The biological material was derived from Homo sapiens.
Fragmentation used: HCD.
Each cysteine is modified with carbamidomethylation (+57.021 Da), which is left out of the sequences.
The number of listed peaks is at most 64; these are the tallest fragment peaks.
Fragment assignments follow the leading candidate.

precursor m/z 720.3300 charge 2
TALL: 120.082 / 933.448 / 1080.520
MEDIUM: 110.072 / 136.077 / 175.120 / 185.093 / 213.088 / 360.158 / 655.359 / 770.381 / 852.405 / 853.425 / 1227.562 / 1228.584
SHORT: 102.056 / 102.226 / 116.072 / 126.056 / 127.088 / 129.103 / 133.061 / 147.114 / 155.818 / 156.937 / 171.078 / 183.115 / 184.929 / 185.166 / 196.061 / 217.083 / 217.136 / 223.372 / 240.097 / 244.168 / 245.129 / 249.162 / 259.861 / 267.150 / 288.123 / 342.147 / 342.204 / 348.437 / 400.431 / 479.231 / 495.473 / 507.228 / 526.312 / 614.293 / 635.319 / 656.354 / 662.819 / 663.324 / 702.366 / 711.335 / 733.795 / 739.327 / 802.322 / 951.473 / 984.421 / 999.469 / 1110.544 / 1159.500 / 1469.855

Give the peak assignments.
y1 at 175.120; y4 at 526.312; y5 at 655.359; y6 at 770.381; y7 at 933.448; y8 at 1080.520; y9(2+) at 614.293; y10(2+) at 662.819; b2 at 213.088; b3 at 360.158; b4 at 507.228; b3-18 at 342.147; a2 at 185.093; a4 at 479.231; precursor-18(2+) at 711.335; internal PF-28 at 217.136; internal PF at 245.129; immonium E at 102.056; immonium H at 110.072; immonium F at 120.082; immonium Y at 136.077; y10(2+)+i at 663.324

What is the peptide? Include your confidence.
{"DPFFYDEHTLR": "90%"}

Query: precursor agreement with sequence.
Expected m/z 720.3331; deviation -4.4 ppm.